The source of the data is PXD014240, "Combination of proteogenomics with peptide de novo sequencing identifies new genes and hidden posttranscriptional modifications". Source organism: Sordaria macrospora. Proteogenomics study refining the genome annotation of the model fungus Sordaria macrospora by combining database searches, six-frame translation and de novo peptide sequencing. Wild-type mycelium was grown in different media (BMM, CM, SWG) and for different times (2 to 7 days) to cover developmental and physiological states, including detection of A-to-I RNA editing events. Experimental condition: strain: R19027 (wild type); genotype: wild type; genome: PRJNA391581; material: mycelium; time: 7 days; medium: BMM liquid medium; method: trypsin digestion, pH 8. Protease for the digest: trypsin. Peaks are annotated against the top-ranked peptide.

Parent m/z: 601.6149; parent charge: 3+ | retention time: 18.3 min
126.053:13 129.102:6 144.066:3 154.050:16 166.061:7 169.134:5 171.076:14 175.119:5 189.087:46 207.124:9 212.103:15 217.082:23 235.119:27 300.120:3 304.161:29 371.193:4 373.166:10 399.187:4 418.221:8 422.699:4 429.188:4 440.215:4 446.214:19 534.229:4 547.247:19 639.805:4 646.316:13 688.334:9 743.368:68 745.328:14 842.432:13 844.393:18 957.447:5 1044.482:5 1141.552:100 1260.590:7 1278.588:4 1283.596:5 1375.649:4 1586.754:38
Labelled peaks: y1 (175.119) | y2 (304.161) | y4 (547.247) | y5 (646.316) | y6 (743.368) | y7 (842.432) | y8 (957.447) | y9 (1044.482) | y10 (1141.552) | y11 (1278.588) | y11²⁺ (639.805) | y12 (1375.649) | y12²⁺ (688.334) | y14 (1586.754) | b2 (217.082) | y11-H2O (1260.590) | a2 (189.087) | internal-PH-CO (207.124) | internal-PN (212.103) | internal-PH (235.119) | internal-PSD (300.120) | internal-PSDV (399.187) | internal-PVQD (440.215) | internal-PNPH (446.214) | internal-PHPSD (534.229)
Suggested sequence: SEPNPHPSDVPVQDER
Posterior probability: 99%
Competing matches: none close
Chemical formula: C75H115N23O29
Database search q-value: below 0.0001
Protein: Involucrin repeat protein (SMACR_04816, A0A8S8ZXQ8)
Protein positions: 4490-4505
Observed mass: 1801.823 Da
Order taken from the database: S1-E2, P3-N4, Q13-D14